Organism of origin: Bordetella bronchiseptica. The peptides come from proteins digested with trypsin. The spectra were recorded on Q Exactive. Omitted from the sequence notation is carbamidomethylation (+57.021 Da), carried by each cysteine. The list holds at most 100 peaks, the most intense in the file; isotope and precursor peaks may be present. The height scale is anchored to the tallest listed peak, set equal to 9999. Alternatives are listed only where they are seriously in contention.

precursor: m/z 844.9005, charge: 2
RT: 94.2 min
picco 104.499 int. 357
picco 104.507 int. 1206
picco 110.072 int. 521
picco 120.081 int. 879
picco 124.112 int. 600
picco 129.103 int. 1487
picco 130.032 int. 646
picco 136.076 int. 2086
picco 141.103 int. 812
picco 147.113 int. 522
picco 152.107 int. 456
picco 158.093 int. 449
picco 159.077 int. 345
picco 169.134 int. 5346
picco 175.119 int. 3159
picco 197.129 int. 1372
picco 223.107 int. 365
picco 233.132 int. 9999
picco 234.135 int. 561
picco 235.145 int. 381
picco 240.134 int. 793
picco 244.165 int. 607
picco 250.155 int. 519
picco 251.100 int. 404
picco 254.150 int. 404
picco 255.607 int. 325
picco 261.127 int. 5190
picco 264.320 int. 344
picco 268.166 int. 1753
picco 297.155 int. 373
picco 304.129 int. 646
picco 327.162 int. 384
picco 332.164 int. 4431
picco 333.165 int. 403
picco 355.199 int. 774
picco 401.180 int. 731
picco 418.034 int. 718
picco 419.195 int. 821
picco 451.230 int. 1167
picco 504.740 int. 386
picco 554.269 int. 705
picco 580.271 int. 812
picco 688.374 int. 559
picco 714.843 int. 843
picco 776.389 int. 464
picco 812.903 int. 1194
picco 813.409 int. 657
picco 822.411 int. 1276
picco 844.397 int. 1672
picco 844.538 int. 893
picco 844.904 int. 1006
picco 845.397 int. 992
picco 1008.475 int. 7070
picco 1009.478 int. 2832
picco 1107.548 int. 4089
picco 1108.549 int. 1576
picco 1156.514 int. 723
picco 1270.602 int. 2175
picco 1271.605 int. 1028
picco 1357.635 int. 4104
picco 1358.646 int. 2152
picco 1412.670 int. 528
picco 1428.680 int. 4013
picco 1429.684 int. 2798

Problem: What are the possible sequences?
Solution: M[+15.9949]IASYVGENKEFER [99%]

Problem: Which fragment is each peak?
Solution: [(175.119, "y1"), (451.230, "y3"), (580.271, "y4"), (822.411, "y6"), (1008.475, "y8"), (504.740, "y8^2"), (1107.548, "y9"), (554.269, "y9^2"), (1270.602, "y10"), (1357.635, "y11"), (1428.680, "y12"), (714.843, "y12^2"), (261.127, "b2"), (332.164, "b3"), (419.195, "b4"), (158.093, "y1-NH3"), (197.129, "b2-CH4SO"), (268.166, "b3-CH4SO"), (355.199, "b4-CH4SO"), (401.180, "b4-H2O"), (233.132, "a2"), (812.903, "precursor-CH4SO^2"), (844.904, "precursor^2"), (159.077, "internal AS"), (120.081, "Imm-F"), (136.076, "Imm-Y"), (234.135, "a2 13C"), (333.165, "b3 13C"), (813.409, "precursor-CH4SO^2 13C"), (1009.478, "y8 13C"), (1108.549, "y9 13C"), (1271.605, "y10 13C"), (1358.646, "y11 13C"), (1429.684, "y12 13C")]

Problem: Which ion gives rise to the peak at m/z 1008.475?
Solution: m/z 1008.475, ion y8, the last 8 residues (GENKEFER), charge 1+.

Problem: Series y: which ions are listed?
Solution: y1, y3, y4, y6, y8, y9, y10, y11 and y12.

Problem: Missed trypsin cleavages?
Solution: missed=1; after K10.